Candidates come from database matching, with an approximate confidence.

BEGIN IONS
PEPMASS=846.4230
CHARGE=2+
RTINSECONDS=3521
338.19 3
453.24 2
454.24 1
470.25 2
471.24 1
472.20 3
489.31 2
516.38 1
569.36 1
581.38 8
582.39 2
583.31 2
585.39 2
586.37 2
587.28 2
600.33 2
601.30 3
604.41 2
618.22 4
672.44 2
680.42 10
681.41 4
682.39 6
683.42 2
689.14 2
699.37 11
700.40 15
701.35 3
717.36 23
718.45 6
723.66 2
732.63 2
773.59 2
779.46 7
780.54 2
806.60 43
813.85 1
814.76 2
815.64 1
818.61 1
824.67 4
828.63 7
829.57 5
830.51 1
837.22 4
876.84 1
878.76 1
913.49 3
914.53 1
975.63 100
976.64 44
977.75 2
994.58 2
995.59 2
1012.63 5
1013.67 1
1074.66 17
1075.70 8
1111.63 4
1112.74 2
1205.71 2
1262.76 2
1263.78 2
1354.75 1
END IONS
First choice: LDSNGMVPVVVQDYR
Probability correct: 99%
Molecular formula: C73H118N20O24S
Monoisotopic mass: 1690.8349 Da
Precursor error: -2.0 ppm
Share of listed intensity explained: 72%
Bonds covered: 8 of 14
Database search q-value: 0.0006
Protein match: Histidine biosynthesis bifunctional protein HisIE (hisI, A0A1M5ZGB8)
Observed mass: 1690.831 Da
Order not shown by the fragments: L1-D2, S3-N4, G5-M6, P8-V9, Q12-D13, Y14-R15
Peak identities: 975.63 [y8]; 976.64 [y8 iso1]; 717.36 [b7]; 1074.66 [y9]; 700.40 [b7-17]; 699.37 [b7-18]; 680.42 [y5]; 1075.70 [y9 iso1]; 581.38 [y4]; 779.46 [y6]; 718.45 [b7 iso1]; 1012.63 [b10]; 681.41 [y5 iso1]; 618.22 [b6]; 1111.63 [b11]; 701.35 [b7-17 iso1]; 601.30 [b6-17]; 338.19 [y2]; 913.49 [b9]; 780.54 [y6 iso1]; 1262.76 [y11]; 600.33 [b6-18]; 732.63 [y13^2]; 582.39 [y4 iso1]; 1112.74 [b11 iso1]; 1263.78 [y11 iso1]; 1354.75 [b13]; 1013.67 [b10 iso1]; 914.53 [b9 iso1]

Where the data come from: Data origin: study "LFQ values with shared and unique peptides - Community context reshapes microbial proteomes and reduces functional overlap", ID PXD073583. Experimental condition: medium: YCFA medium. Proteins were proteolysed with trypsin. Fragmentation by CID. Fragment m/z values are accurate only to about 0.5.